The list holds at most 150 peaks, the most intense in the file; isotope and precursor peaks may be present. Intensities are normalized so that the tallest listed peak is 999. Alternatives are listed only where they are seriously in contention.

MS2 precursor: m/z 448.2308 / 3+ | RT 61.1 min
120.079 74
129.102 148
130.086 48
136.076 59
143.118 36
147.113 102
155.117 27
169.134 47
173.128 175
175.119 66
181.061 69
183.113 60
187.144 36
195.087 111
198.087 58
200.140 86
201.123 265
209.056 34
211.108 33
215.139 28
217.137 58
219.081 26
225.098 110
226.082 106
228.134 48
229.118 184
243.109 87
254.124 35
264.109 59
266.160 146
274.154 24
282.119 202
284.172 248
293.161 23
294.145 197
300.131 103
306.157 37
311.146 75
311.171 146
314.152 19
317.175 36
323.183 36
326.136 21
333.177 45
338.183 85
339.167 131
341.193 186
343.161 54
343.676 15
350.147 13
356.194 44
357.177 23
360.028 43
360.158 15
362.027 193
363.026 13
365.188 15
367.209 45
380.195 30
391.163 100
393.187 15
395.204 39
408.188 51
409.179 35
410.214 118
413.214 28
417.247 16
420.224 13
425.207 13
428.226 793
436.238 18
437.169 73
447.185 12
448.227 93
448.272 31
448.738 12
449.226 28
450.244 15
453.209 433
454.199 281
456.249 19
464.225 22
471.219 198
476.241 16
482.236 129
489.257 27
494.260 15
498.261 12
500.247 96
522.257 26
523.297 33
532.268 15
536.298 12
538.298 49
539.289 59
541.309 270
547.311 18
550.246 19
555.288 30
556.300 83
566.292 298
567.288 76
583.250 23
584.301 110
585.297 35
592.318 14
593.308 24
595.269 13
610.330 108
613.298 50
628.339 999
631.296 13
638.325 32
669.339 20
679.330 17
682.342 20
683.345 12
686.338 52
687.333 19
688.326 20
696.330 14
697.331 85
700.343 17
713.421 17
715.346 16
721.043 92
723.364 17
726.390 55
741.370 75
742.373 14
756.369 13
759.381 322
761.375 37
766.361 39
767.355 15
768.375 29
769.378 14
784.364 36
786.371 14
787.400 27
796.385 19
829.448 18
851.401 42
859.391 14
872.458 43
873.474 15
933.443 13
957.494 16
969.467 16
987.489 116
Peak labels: 147.113 -> y1; 284.172 -> y2; 341.193 -> y3; 428.226 -> y4; 541.309 -> y5; 628.339 -> y6; 759.381 -> y7; 380.195 -> y7 2+; 872.458 -> y8; 987.489 -> y9; 243.109 -> b2; 356.194 -> b3; 471.219 -> b4; 584.301 -> b5; 715.346 -> b6; 129.102 -> y1-H2O; 130.086 -> y1-NH3; 266.160 -> y2-H2O; 323.183 -> y3-H2O; 410.214 -> y4-H2O; 523.297 -> y5-H2O; 610.330 -> y6-H2O; 306.157 -> y6-NH3 2+; 741.370 -> y7-H2O; 225.098 -> b2-H2O; 226.082 -> b2-NH3; 338.183 -> b3-H2O; 339.167 -> b3-NH3; 453.209 -> b4-H2O; 454.199 -> b4-NH3; 566.292 -> b5-H2O; 697.331 -> b6-H2O; 784.364 -> b7-H2O; 448.227 -> parent 3+; 173.128 -> internal SI-CO; 183.113 -> internal SI-H2O; 195.087 -> internal GH; 200.140 -> internal NI-CO; 201.123 -> internal SI; 219.081 -> internal MS; 228.134 -> internal NI; 229.118 -> internal ID; 264.109 -> internal SGH-H2O; 282.119 -> internal SGH; 343.161 -> internal NID; 360.158 -> internal DLM; 395.204 -> internal ISGH; 742.373 -> y7-H2O isotope
Likeliest peptide: QNIDLMSISGHK, probability 0.99
Molecular formula: C56H95N17O19S | Calculated mass: 1341.6711 Da | Precursor mass error: -0.4 ppm | Explained intensity: 66% | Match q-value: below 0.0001

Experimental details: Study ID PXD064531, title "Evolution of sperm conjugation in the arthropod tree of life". Conditions of this sample: organism: Cuerna striata; material: spermatostyles (pooled from several males); extract: SDS-PAGE gel slice, in-gel tryptic digest; fraction: gel slice 2. enzyme=trypsin. The instrument was Orbitrap Fusion Lumos.